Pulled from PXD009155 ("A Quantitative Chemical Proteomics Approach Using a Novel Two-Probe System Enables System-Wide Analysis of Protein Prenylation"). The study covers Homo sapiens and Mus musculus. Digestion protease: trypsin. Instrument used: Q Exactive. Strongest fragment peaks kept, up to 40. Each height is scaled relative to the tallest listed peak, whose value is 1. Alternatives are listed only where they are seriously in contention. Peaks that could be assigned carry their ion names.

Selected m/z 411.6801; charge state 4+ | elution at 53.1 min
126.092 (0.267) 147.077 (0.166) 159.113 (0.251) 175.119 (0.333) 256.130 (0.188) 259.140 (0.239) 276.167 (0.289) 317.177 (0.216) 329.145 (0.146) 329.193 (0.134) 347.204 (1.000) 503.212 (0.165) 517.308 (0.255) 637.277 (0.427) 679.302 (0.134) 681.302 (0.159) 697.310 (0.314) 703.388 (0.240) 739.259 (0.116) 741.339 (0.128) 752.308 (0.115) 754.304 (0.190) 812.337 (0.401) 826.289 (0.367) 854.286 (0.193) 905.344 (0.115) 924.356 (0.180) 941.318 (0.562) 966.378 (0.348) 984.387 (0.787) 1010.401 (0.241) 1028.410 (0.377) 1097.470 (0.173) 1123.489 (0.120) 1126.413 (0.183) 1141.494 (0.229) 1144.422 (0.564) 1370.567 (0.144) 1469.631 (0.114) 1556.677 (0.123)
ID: unknown